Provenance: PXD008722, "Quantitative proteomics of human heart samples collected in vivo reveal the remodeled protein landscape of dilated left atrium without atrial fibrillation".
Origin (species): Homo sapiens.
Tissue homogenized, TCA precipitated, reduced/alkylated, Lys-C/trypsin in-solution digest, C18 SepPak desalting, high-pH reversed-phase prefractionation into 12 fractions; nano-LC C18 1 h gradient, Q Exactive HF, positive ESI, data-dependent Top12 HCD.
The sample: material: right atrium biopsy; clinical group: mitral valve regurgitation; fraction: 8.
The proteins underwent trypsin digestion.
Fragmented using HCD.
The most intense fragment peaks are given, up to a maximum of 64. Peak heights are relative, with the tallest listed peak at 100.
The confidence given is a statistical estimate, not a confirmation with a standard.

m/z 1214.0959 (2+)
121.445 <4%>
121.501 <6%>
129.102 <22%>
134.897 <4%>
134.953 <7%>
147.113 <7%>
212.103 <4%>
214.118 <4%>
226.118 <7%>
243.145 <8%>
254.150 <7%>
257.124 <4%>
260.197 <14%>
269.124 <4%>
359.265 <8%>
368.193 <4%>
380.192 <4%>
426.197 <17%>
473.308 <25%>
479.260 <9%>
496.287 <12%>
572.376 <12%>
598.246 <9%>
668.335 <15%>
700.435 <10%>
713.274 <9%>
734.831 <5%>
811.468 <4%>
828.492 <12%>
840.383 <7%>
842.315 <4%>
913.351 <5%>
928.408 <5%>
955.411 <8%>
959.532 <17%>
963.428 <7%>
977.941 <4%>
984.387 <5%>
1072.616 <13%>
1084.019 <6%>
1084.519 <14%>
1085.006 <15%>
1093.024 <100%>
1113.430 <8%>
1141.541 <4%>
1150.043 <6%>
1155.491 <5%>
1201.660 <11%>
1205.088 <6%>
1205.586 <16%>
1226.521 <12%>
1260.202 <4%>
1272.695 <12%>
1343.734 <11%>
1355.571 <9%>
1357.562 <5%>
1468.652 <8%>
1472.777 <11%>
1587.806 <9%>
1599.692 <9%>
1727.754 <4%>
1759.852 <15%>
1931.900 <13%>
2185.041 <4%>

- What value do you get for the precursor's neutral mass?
  By the relation M = (m/z − 1.00728) × 2, M is 2426.177 Da.

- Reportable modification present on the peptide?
  Yes. To be listed: deamidation on N7.

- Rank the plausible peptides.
  #1 KNPGVGN[+0.9840]GDDEAAELMQQVNVLK, 0.99

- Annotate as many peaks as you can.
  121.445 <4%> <?>
121.501 <6%> <?>
129.102 <22%> <y1-H2O>
134.897 <4%> <?>
134.953 <7%> <?>
147.113 <7%> <y1>
212.103 <4%> <int. NP>
214.118 <4%> <int. VN>
226.118 <7%> <b2-NH3>
243.145 <8%> <b2>
254.150 <7%> <int. PGV>
257.124 <4%> <int. QQ>
260.197 <14%> <y2>
269.124 <4%> <int. NPG>
359.265 <8%> <y3>
368.193 <4%> <int. NPGV>
380.192 <4%> <b4-NH3>
426.197 <17%> <int. PGVGN[+0.9840]>
473.308 <25%> <y4>
479.260 <9%> <b5-NH3>
496.287 <12%> <b5>
572.376 <12%> <y5>
598.246 <9%> <?>
668.335 <15%> <b7>
700.435 <10%> <y6>
713.274 <9%> <?>
734.831 <5%> <b15(2+)>
811.468 <4%> <y7-NH3>
828.492 <12%> <y7>
840.383 <7%> <b9>
842.315 <4%> <?>
913.351 <5%> <?>
928.408 <5%> <b18(2+)>
955.411 <8%> <b10>
959.532 <17%> <y8>
963.428 <7%> <?>
977.941 <4%> <b19(2+)>
984.387 <5%> <?>
1072.616 <13%> <y9>
1084.019 <6%> <y21-H2O(2+)>
1084.519 <14%> <y21-H2O(2+)+i>
1085.006 <15%> <?>
1093.024 <100%> <y21(2+)>
1113.430 <8%> <?>
1141.541 <4%> <y22-NH3(2+)>
1150.043 <6%> <y22(2+)>
1155.491 <5%> <b12>
1201.660 <11%> <y10>
1205.088 <6%> <prec-H2O(2+)>
1205.586 <16%> <prec-NH3(2+)>
1226.521 <12%> <b13>
1260.202 <4%> <?>
1272.695 <12%> <y11>
1343.734 <11%> <y12>
1355.571 <9%> <b14>
1357.562 <5%> <?>
1468.652 <8%> <b15>
1472.777 <11%> <y13>
1587.806 <9%> <y14>
1599.692 <9%> <b16>
1727.754 <4%> <b17>
1759.852 <15%> <y16>
1931.900 <13%> <y18>
2185.041 <4%> <y21>

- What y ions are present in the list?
  y1, y2, y3, y4, y5, y6, y7, y8, y9, y10, y11, y12, y13, y14, y16, y18, y21 and y22.